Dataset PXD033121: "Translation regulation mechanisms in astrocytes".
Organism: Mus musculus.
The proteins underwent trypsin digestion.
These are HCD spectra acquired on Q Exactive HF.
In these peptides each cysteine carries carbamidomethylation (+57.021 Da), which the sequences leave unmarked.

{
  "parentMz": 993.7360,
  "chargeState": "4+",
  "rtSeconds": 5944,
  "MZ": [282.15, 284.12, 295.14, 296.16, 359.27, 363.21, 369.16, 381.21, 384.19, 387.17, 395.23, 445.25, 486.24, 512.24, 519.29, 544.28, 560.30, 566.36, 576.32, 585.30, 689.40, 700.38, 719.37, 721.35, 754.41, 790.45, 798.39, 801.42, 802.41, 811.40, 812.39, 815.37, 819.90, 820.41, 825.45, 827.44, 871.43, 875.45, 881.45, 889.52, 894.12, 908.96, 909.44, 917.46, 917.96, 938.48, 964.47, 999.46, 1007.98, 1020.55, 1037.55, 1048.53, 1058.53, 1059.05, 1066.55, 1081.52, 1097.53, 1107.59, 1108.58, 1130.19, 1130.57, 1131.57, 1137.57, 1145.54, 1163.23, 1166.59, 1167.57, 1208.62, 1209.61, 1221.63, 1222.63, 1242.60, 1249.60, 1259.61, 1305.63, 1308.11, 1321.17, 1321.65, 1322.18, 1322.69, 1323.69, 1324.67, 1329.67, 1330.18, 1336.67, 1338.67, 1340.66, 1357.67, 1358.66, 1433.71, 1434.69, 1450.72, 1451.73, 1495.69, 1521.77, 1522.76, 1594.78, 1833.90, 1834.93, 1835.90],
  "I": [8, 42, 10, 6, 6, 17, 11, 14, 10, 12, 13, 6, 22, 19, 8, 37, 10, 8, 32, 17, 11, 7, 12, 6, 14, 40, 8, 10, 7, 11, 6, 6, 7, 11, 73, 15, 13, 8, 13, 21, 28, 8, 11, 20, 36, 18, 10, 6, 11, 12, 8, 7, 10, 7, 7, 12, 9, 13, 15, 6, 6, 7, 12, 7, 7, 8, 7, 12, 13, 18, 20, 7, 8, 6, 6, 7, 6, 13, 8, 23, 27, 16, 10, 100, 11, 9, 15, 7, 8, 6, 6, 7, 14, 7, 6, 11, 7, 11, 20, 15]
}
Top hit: (+26)-VTCVVVDISKDDPEVQFSWFVDDVEVHTAQTQPR
How sure: 80%
Competing matches: another sequence or form [20%]
Observed mass: 3970.915 Da
Assignments: b3-H2O 369.16 | b3 387.17 | b4 486.24 | b5 585.30 | y6 700.38 | y18^3+ 721.35 | y7 801.42 | y15^2+ 871.43 | y8 938.48 | y16^2+ 964.47 | y17-NH3^2+ 999.46 | y17^2+ 1007.98 | y9 1037.55 | y18^2+ 1081.52 | y19^2+ 1145.54 | y10 1166.59 | y21^2+ 1259.61 | y22^2+ 1308.11 | a12 1329.67 | b12-NH3 1340.66 | b12 1357.67 | y13 1495.69 | y14 1594.78